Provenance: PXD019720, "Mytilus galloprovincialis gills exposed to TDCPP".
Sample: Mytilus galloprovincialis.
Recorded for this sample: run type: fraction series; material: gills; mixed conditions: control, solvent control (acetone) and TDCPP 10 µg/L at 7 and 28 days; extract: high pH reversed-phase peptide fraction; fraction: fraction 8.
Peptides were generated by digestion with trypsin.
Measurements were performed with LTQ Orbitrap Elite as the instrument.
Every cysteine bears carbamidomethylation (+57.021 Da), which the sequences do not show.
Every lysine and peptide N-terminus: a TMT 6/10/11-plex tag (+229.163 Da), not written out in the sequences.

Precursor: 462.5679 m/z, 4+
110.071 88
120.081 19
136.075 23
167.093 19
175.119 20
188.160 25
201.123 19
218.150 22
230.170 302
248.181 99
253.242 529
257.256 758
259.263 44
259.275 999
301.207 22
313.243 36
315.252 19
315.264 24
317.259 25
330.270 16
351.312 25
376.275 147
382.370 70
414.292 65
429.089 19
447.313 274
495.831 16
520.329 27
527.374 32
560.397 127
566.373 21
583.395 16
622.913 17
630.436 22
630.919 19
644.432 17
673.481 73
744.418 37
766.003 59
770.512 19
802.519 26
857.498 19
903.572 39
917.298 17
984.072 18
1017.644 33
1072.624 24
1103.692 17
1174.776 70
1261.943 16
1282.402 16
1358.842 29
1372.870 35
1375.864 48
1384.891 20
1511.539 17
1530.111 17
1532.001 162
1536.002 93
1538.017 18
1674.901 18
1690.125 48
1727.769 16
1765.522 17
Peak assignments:
376.28 y1
447.31 y2
560.40 y3
673.48 y4
802.52 y5
903.57 y6
630.92 y7(2+)
1174.78 b4
644.43 b5(2+)
230.17 tag ion
Assignment: KKTELIAK (prob. 0.99)
Elemental formula: C74[13C]16H159N15[15N]4O20
Matched intensity: 22%
Taxon: Mytilus galloprovincialis
Observed mass: 1846.242 Da